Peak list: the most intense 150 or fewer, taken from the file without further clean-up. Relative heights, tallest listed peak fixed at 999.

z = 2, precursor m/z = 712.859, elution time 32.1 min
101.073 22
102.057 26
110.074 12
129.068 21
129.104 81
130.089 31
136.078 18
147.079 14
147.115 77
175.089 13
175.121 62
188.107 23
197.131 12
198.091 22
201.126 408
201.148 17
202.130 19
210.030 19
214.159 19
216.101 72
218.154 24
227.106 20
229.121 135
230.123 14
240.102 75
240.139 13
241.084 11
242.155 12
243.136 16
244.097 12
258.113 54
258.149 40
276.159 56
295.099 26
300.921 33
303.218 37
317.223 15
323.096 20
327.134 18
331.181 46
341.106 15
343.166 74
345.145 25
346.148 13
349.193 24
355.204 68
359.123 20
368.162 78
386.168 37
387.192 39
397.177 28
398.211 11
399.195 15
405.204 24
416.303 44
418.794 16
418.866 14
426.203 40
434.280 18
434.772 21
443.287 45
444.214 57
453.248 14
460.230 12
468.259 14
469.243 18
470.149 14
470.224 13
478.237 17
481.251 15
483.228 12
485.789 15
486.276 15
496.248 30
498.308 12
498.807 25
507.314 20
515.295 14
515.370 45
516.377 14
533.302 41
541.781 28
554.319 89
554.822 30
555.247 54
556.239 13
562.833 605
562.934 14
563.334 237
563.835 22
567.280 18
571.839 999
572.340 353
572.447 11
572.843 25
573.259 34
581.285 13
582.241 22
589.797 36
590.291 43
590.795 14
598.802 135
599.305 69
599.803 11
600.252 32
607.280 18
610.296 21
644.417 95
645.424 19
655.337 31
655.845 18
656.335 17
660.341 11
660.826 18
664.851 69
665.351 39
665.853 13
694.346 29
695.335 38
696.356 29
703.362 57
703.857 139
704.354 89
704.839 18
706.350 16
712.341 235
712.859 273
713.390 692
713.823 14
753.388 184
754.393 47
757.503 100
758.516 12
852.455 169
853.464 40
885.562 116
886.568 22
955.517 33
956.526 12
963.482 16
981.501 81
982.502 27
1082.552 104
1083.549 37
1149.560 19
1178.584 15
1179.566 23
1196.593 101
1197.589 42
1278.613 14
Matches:
- DINTEVGYKEEK (99%)
Modified residues: none; Calculated monoisotopic mass: 1423.6831 Da; Cleavages seen: 10 of 11; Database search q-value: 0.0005; From protein: Phage major capsid protein (CNY62_02465, A0A291BVU1)
Ions assigned: y(1) 147.115; y(2) 276.159; y(3) 405.204; y(4) 533.302; y(6) 753.388; y(7) 852.455; y(8) 981.501; y(9) 1082.552; y(9)++ 541.781; y(10) 1196.593; y(10)++ 598.802; y(11)++ 655.337; b(2) 229.121; b(3) 343.166; b(4) 444.214; b(5) 573.259; b(10) 1149.560; b(11) 1278.613; y(1)-H2O 129.104; y(1)-NH3 130.089; y(2)-H2O 258.149; y(3)-H2O 387.192; y(4)-H2O 515.295; y(8)-H2O 963.482; y(10)-H2O 1178.584; y(10)-NH3 1179.566; y(10)-H2O++ 589.797; y(10)-NH3++ 590.291; b(4)-H2O 426.203; b(5)-H2O 555.247; b(5)-NH3 556.239; a(2) 201.126; prec-H2O++ 703.857; prec++ 712.859; int. NTE-H2O 327.134; int. NTE 345.145; int. GYK 349.193; int. GYKE 478.237; imm E 102.057; imm Y 136.078; a(2) iso1 202.130; b(2) iso1 230.123; y(10)-NH3++ iso1 590.795; y(10)++ iso1 599.305; y(10)++ iso2 599.803; prec-H2O++ iso1 704.354; y(6) iso1 754.393; y(7) iso1 853.464; y(8) iso1 982.502; y(9) iso1 1083.549; y(10) iso1 1197.589

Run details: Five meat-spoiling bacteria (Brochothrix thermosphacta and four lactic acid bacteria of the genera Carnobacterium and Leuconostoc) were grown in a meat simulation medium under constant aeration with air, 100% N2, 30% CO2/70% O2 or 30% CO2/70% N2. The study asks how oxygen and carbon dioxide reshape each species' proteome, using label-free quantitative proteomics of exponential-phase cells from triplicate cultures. Sample details: material: bacterial cells; medium: meat simulation medium; time: exponential growth phase. The digest was prepared with trypsin. Instrument: Q Exactive HF-X; fragmentation: HCD.